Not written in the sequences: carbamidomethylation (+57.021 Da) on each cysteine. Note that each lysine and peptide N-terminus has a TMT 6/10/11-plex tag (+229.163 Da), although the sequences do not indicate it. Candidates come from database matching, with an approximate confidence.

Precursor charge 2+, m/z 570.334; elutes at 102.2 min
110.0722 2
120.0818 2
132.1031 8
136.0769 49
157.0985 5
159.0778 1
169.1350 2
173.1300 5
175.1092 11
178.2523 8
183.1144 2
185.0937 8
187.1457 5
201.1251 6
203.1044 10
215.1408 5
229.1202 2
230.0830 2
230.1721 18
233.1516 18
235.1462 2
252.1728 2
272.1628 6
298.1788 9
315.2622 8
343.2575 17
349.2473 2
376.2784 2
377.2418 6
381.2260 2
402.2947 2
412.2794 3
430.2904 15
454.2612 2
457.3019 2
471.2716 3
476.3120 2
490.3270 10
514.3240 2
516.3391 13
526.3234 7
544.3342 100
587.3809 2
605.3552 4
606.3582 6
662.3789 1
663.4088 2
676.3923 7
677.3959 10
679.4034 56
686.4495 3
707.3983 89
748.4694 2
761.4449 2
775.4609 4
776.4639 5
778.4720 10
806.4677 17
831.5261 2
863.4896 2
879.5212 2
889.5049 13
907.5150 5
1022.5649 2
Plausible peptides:
#1 LSNYVTTL	0.99
PTMs: only the fixed ones
Chemical formula: C49[13C]4H87N10[15N]O16
Calculated mass: 1138.6437 Da
Matched intensity: 79%
Source protein: Band 7 protein (Dhaf_3314, B8G2I2)
Residues: 448-455
Precursor neutral mass: 1138.653 Da
Termini: one end was not made by the enzyme
Residues whose order the peaks leave open: none
Fragment annotation:
- 544.3342: b3
- 707.3983: b4
- 679.4034: a4
- 136.0769: Imm-Y
- 233.1516: y2
- 230.1721: intact tag
- 806.4677: b5
- 343.2575: b1
- 430.2904: b2
- 516.3391: a3
- 889.5049: b6-H2O
- 175.1092: int(TT-CO)
- 778.4720: a5
- 203.1044: int(TT)
- 185.0937: int(TT-H2O)
- 132.1031: y1
- 315.2622: a1
- 526.3234: b3-H2O
- 201.1251: int(VT)
- 215.1408: y2-H2O
- 907.5150: b6
- 173.1300: int(VT-CO)
- 412.2794: b2-H2O
- 183.1144: int(VT-H2O)
- 879.5212: a6
- 402.2947: a2

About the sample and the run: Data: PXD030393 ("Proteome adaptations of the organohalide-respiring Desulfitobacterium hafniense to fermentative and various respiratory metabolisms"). The sample under study is from Desulfitobacterium hafniense DCB-2. Sample conditions: strain: DCB-2; material: cells; extract: OFF-Gel peptide fraction; fraction: 05. Enzyme used for proteolysis: trypsin. Fragment spectra were generated by HCD and measured on Orbitrap Fusion Lumos.